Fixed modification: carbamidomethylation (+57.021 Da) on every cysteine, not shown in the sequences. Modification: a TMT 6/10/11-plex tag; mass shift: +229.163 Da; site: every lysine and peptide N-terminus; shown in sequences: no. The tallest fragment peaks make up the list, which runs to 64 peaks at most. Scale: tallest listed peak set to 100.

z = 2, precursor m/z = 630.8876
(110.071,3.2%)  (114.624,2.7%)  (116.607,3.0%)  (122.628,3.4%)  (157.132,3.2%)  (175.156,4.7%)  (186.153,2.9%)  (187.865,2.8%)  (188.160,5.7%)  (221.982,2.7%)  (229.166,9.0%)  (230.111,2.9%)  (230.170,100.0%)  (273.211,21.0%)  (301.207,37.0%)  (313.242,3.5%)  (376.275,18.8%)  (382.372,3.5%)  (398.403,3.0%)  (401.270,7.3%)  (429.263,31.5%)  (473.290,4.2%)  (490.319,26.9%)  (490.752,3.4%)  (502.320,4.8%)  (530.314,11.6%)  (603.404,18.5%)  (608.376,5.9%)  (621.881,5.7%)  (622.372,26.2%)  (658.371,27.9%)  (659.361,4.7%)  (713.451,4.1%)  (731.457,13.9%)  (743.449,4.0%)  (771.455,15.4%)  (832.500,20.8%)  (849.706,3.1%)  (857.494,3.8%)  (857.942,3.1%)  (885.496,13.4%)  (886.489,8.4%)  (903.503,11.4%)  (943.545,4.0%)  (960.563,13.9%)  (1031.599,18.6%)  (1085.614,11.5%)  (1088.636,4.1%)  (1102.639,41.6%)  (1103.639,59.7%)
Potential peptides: {"AQTQLNK": "99%"}
Modifications: only the fixed ones | Theoretical neutral mass: 1259.7603 Da | Precursor error: +0.3 ppm | Share of listed intensity explained: 64% | Cleavages seen: 6 of 6 | Measured neutral mass: 1259.761 Da | Residues whose order the peaks leave open: none
Peak annotations:
mz,ion
230.111,QT internal
230.170,tag ion
273.211,a1
301.207,b1
376.275,y1
401.270,a2
429.263,b2
473.290,y2-17
490.319,y2
502.320,a3
530.314,b3
603.404,y3
621.881,prec-18^2+
622.372,prec-17^2+
658.371,b4
713.451,y4-18
731.457,y4
771.455,b5
832.500,y5
885.496,b6
943.545,y6-17
960.563,y6

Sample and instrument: The origin of the sample is Gallus gallus. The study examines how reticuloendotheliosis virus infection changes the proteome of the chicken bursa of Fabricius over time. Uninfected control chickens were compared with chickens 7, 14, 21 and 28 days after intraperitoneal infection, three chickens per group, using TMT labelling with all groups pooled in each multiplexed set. Experimental condition: strain: specific-pathogen-free chicken; material: bursa of Fabricius; fraction: 8. Protease used: trypsin. Fragment spectra were generated by HCD and measured on Q Exactive Plus.